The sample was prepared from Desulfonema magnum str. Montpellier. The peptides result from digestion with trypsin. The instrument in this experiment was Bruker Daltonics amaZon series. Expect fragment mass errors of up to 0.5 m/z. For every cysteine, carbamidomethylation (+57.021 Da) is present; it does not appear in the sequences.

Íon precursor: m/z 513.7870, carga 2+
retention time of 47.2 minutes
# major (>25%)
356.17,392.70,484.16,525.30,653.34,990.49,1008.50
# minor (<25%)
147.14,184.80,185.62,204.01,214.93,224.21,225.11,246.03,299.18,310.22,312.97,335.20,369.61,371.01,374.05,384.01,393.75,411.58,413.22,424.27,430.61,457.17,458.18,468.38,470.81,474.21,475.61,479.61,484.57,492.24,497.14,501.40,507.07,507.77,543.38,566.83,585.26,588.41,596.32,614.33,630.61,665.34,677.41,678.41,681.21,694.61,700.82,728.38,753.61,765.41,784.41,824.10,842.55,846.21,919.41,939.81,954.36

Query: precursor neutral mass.
From (m/z − 1.00728) × 2 we get 1025.559 Da.

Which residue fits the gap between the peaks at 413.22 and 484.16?
Here the gap is 70.94, a match for alanine (A) with its residue mass of 71.04.

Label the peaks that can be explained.
m/z 147.14: y1
m/z 246.03: y2
m/z 543.38: y5
m/z 614.33: y6
m/z 728.38: y7
m/z 842.55: y8
m/z 299.18: b3
m/z 413.22: b4
m/z 484.16: b5
m/z 596.32: y6-H2O
m/z 677.41: b7-NH3

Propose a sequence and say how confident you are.
IANNAPLSVK
Estimated confidence: 99%
Alternatives: none